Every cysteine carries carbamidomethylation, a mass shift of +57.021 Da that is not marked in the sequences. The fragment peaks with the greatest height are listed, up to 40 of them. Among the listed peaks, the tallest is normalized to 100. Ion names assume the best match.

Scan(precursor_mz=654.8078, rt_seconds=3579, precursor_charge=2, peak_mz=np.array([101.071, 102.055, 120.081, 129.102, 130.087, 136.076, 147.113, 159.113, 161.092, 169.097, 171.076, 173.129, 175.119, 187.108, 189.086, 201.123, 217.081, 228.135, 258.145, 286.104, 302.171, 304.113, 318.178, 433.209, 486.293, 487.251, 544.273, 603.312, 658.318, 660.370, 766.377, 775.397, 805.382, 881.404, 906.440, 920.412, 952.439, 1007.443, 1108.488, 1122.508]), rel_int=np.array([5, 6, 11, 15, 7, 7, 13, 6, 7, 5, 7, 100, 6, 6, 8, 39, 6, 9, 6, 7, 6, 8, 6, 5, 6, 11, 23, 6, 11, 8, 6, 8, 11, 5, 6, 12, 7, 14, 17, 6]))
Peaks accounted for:
- 175.119: y1 +R
- 660.370: y6
- 775.397: y7 +D
- 906.440: y8 +M
- 1122.508: y10 +SE
- 187.108: b2 +VS
- 169.097: b2-H2O
- 159.113: a2
- 102.055: immonium E
Rank 1: VSSEMDTAIEAR 85% / something unlisted 15%
PTMs: none | Bonds covered: 5 of 11 | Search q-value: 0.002 | Protein: SLC (SoLute Carrier) homolog (CELE_F13G3.7, Q19422) | Residues: 10-21 | Species: Caenorhabditis elegans | Termini: one end was not made by the enzyme | Order not shown by the fragments: V1-S2, S3-E4, T7-A11

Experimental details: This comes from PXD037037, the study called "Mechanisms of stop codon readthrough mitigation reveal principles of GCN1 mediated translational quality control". The study covers Caenorhabditis elegans and Homo sapiens. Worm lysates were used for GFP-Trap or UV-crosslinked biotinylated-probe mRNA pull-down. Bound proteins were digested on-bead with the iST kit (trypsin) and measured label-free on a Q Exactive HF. For digestion, trypsin was used. The spectra come from Q Exactive HF, and fragmentation was by HCD.